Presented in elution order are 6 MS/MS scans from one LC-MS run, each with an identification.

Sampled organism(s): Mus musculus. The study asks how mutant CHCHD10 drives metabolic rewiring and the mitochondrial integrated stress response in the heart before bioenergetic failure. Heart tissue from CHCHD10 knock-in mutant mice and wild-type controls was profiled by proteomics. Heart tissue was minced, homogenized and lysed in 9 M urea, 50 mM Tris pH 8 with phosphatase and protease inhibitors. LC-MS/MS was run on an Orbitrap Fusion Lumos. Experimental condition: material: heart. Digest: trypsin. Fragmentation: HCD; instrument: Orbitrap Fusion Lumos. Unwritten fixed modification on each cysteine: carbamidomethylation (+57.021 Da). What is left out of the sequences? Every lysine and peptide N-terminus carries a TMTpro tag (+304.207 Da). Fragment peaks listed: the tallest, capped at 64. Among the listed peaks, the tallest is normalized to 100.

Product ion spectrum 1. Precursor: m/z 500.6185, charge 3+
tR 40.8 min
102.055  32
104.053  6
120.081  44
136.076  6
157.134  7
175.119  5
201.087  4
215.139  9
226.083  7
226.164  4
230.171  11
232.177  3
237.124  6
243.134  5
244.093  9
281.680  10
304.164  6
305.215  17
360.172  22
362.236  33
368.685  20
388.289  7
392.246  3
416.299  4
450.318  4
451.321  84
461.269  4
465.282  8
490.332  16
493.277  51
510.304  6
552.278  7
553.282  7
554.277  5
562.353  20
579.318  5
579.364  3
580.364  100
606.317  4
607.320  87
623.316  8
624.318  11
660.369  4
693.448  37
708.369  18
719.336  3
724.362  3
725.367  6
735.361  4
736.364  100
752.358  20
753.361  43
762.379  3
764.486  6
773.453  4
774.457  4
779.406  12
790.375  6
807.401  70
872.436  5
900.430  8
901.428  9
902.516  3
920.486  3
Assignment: GMNEALEK (99%)
Annotated peaks:
102.055  32 imm. E
104.053  6 imm. M
120.081  44 n/a
136.076  6 n/a
157.134  7 n/a
175.119  5 n/a
201.087  4 internal-EA
215.139  9 internal-LE-CO
226.083  7 internal-NE-H2O
226.164  4 y1^2+
230.171  11 n/a
232.177  3 n/a
237.124  6 n/a
243.134  5 internal-LE
244.093  9 internal-NE
281.680  10 y2-H2O^2+
304.164  6 n/a
305.215  17 whole tag
360.172  22 n/a
362.236  33 b1
368.685  20 n/a
388.289  7 n/a
392.246  3 n/a
416.299  4 n/a
450.318  4 n/a
451.321  84 y1
461.269  4 n/a
465.282  8 a2
490.332  16 n/a
493.277  51 b2
510.304  6 n/a
552.278  7 n/a
553.282  7 n/a
554.277  5 n/a
562.353  20 y2-H2O
579.318  5 n/a
579.364  3 n/a
580.364  100 y2
606.317  4 n/a
607.320  87 b3
623.316  8 n/a
624.318  11 n/a
660.369  4 n/a
693.448  37 y3
708.369  18 a4
719.336  3 b4-NH3
724.362  3 n/a
725.367  6 n/a
735.361  4 n/a
736.364  100 b4
752.358  20 n/a
753.361  43 n/a
762.379  3 n/a
764.486  6 y4
773.453  4 n/a
774.457  4 n/a
779.406  12 a5
790.375  6 b5-NH3
807.401  70 b5
872.436  5 n/a
900.430  8 n/a
901.428  9 n/a
902.516  3 n/a
920.486  3 b6

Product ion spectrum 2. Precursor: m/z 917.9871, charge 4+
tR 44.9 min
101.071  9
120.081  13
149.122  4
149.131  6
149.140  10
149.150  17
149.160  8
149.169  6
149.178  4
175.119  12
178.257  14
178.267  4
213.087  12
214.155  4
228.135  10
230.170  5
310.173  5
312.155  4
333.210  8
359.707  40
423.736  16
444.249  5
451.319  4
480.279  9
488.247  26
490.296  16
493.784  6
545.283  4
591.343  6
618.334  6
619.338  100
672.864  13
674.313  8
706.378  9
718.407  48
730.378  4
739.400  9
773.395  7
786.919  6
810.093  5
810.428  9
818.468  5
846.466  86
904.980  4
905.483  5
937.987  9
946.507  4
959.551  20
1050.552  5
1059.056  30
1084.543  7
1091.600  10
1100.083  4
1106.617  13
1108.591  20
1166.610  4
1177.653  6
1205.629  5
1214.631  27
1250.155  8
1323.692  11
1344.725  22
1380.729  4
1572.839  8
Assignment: GGAEVQIFAPDVPQM[Oxidation]HVIDHTKGEPSER (90%)
Annotated peaks:
101.071  9 imm. Q
120.081  13 imm. F
149.122  4 n/a
149.131  6 n/a
149.140  10 n/a
149.150  17 n/a
149.160  8 n/a
149.169  6 n/a
149.178  4 n/a
175.119  12 y1
178.257  14 n/a
178.267  4 n/a
213.087  12 internal-PD
214.155  4 n/a
228.135  10 internal-VQ
230.170  5 n/a
310.173  5 n/a
312.155  4 internal-PDV
333.210  8 n/a
359.707  40 n/a
423.736  16 n/a
444.249  5 n/a
451.319  4 n/a
480.279  9 n/a
488.247  26 y4
490.296  16 b3
493.784  6 n/a
545.283  4 n/a
591.343  6 a4
618.334  6 n/a
619.338  100 b4
672.864  13 y9^2+
674.313  8 y6
706.378  9 n/a
718.407  48 b5
730.378  4 y10^2+
739.400  9 n/a
773.395  7 n/a
786.919  6 y11^2+
810.093  5 n/a
810.428  9 n/a
818.468  5 a6
846.466  86 b6
904.980  4 y13^2+
905.483  5 y13^2+ isotope
937.987  9 n/a
946.507  4 n/a
959.551  20 b7
1050.552  5 n/a
1059.056  30 n/a
1084.543  7 n/a
1091.600  10 n/a
1100.083  4 n/a
1106.617  13 b8
1108.591  20 n/a
1166.610  4 n/a
1177.653  6 b9
1205.629  5 n/a
1214.631  27 n/a
1250.155  8 n/a
1323.692  11 n/a
1344.725  22 y9
1380.729  4 n/a
1572.839  8 y11

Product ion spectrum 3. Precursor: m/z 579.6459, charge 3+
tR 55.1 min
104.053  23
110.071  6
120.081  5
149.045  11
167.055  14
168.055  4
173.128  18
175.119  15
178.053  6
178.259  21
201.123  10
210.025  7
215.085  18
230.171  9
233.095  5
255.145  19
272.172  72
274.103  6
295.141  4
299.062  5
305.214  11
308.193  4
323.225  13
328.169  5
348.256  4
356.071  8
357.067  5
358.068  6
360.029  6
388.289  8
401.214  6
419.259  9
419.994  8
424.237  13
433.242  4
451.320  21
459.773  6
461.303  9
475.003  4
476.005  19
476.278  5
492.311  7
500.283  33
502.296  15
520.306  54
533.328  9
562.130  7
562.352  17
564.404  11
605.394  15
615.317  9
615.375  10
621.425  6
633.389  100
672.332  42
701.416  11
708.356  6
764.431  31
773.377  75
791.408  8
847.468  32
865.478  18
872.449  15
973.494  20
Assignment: GGTLMTVTGDVEPR (99%)
Annotated peaks:
104.053  23 imm. M
110.071  6 n/a
120.081  5 n/a
149.045  11 n/a
167.055  14 n/a
168.055  4 n/a
173.128  18 internal-TV-CO
175.119  15 y1
178.053  6 n/a
178.259  21 n/a
201.123  10 internal-TV
210.025  7 n/a
215.085  18 internal-MT-H2O
230.171  9 n/a
233.095  5 internal-MT
255.145  19 y2-NH3
272.172  72 y2
274.103  6 internal-TGD
295.141  4 n/a
299.062  5 n/a
305.214  11 whole tag
308.193  4 n/a
323.225  13 n/a
328.169  5 n/a
348.256  4 n/a
356.071  8 n/a
357.067  5 n/a
358.068  6 n/a
360.029  6 n/a
388.289  8 n/a
401.214  6 y3
419.259  9 b2
419.994  8 n/a
424.237  13 n/a
433.242  4 n/a
451.320  21 n/a
459.773  6 n/a
461.303  9 n/a
475.003  4 n/a
476.005  19 n/a
476.278  5 n/a
492.311  7 a3
500.283  33 y4
502.296  15 b3-H2O
520.306  54 b3
533.328  9 n/a
562.130  7 n/a
562.352  17 n/a
564.404  11 n/a
605.394  15 a4
615.317  9 n/a
615.375  10 b4-H2O
621.425  6 n/a
633.389  100 b4
672.332  42 y6
701.416  11 n/a
708.356  6 n/a
764.431  31 b5
773.377  75 y7
791.408  8 n/a
847.468  32 b6-H2O
865.478  18 b6
872.449  15 y8
973.494  20 y9

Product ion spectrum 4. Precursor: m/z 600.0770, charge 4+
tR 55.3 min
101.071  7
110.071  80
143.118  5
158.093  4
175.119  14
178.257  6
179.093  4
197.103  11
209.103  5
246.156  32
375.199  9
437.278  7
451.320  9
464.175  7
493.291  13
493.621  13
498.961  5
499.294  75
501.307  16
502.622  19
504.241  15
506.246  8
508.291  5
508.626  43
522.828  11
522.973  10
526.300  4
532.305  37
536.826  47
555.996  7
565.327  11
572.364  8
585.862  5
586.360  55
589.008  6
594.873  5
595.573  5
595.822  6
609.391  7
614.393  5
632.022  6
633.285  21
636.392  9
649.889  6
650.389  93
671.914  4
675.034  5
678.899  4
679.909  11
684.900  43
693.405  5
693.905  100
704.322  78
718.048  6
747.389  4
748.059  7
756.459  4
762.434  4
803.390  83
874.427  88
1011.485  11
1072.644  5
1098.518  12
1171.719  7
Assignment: LRGIEQAVQSHAVAEEEAR (99%)
Annotated peaks:
101.071  7 imm. Q
110.071  80 imm. H
143.118  5 n/a
158.093  4 y1-NH3
175.119  14 y1
178.257  6 n/a
179.093  4 n/a
197.103  11 n/a
209.103  5 internal-HA
246.156  32 y2
375.199  9 y3
437.278  7 b5^2+
451.320  9 n/a
464.175  7 n/a
493.291  13 n/a
493.621  13 n/a
498.961  5 n/a
499.294  75 n/a
501.307  16 b6^2+
502.622  19 n/a
504.241  15 y4
506.246  8 y9^2+
508.291  5 n/a
508.626  43 b11^3+
522.828  11 n/a
522.973  10 n/a
526.300  4 n/a
532.305  37 b12^3+
536.826  47 b7^2+
555.996  7 n/a
565.327  11 b13^3+
572.364  8 n/a
585.862  5 n/a
586.360  55 b8^2+
589.008  6 b14^3+
594.873  5 n/a
595.573  5 precursor-H2O^4+
595.822  6 precursor-NH3^4+
609.391  7 n/a
614.393  5 b3-NH3
632.022  6 b15^3+
633.285  21 y5
636.392  9 n/a
649.889  6 n/a
650.389  93 b9^2+
671.914  4 n/a
675.034  5 b16^3+
678.899  4 n/a
679.909  11 n/a
684.900  43 b10-H2O^2+
693.405  5 n/a
693.905  100 b10^2+
704.322  78 y6
718.048  6 b17^3+
747.389  4 n/a
748.059  7 n/a
756.459  4 n/a
762.434  4 b11^2+
803.390  83 y7
874.427  88 y8
1011.485  11 y9
1072.644  5 b7
1098.518  12 y10
1171.719  7 b8

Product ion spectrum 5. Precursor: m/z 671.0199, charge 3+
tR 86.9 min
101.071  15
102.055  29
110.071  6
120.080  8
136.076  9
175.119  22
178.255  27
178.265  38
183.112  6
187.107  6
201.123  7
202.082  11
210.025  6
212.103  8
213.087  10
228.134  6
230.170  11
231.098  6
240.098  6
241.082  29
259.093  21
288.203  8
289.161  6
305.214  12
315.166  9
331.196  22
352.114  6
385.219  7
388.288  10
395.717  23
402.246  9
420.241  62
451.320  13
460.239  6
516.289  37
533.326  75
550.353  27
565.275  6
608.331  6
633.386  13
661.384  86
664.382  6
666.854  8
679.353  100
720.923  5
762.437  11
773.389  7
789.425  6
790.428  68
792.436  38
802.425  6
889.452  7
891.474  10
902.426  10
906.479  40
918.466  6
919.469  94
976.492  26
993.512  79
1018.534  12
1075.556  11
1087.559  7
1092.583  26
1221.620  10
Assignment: DLQEEVSNLYNNIR (99%)
Annotated peaks:
101.071  15 imm. Q
102.055  29 imm. E
110.071  6 n/a
120.080  8 n/a
136.076  9 imm. Y
175.119  22 y1
178.255  27 n/a
178.265  38 n/a
183.112  6 n/a
187.107  6 internal-VS
201.123  7 n/a
202.082  11 internal-SN
210.025  6 n/a
212.103  8 n/a
213.087  10 n/a
228.134  6 internal-NL
230.170  11 n/a
231.098  6 internal-EE-CO
240.098  6 n/a
241.082  29 internal-EE-H2O
259.093  21 internal-EE
288.203  8 y2
289.161  6 n/a
305.214  12 whole tag
315.166  9 internal-SNL
331.196  22 n/a
352.114  6 n/a
385.219  7 y3-NH3
388.288  10 n/a
395.717  23 n/a
402.246  9 y3
420.241  62 b1
451.320  13 n/a
460.239  6 n/a
516.289  37 y4
533.326  75 b2
550.353  27 n/a
565.275  6 n/a
608.331  6 n/a
633.386  13 a3
661.384  86 b3
664.382  6 n/a
666.854  8 n/a
679.353  100 y5
720.923  5 n/a
762.437  11 n/a
773.389  7 n/a
789.425  6 n/a
790.428  68 b4
792.436  38 y6
802.425  6 n/a
889.452  7 y7-NH3
891.474  10 a5
902.426  10 n/a
906.479  40 y7
918.466  6 n/a
919.469  94 b5
976.492  26 y8-NH3
993.512  79 y8
1018.534  12 b6
1075.556  11 y9-NH3
1087.559  7 b7-H2O
1092.583  26 y9
1221.620  10 y10

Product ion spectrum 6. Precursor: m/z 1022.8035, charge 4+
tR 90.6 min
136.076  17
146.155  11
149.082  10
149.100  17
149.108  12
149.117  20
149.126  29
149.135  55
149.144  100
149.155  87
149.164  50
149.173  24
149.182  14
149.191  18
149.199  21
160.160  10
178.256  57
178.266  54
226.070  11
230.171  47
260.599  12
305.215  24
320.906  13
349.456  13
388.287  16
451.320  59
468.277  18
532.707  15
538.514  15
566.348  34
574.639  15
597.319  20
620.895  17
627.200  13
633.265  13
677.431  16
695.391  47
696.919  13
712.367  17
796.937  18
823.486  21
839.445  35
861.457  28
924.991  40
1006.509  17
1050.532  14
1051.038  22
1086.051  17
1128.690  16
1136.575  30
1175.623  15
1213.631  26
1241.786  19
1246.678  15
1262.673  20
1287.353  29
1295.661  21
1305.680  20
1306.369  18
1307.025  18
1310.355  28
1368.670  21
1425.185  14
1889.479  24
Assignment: YELELRPTGEVEQYSATATYELLKEDK (90%)
Annotated peaks:
136.076  17 imm. Y
146.155  11 n/a
149.082  10 n/a
149.100  17 n/a
149.108  12 n/a
149.117  20 n/a
149.126  29 n/a
149.135  55 n/a
149.144  100 n/a
149.155  87 n/a
149.164  50 n/a
149.173  24 n/a
149.182  14 n/a
149.191  18 n/a
149.199  21 n/a
160.160  10 n/a
178.256  57 n/a
178.266  54 n/a
226.070  11 n/a
230.171  47 n/a
260.599  12 n/a
305.215  24 whole tag
320.906  13 n/a
349.456  13 n/a
388.287  16 n/a
451.320  59 y1
468.277  18 b1
532.707  15 n/a
538.514  15 n/a
566.348  34 y2
574.639  15 n/a
597.319  20 b2
620.895  17 y5^2+
627.200  13 n/a
633.265  13 n/a
677.431  16 y6^2+
695.391  47 y3
696.919  13 n/a
712.367  17 n/a
796.937  18 n/a
823.486  21 y8^2+
839.445  35 b4
861.457  28 n/a
924.991  40 b13^2+
1006.509  17 b14^2+
1050.532  14 n/a
1051.038  22 n/a
1086.051  17 n/a
1128.690  16 n/a
1136.575  30 n/a
1175.623  15 n/a
1213.631  26 n/a
1241.786  19 n/a
1246.678  15 n/a
1262.673  20 n/a
1287.353  29 n/a
1295.661  21 n/a
1305.680  20 n/a
1306.369  18 n/a
1307.025  18 n/a
1310.355  28 n/a
1368.670  21 n/a
1425.185  14 n/a
1889.479  24 n/a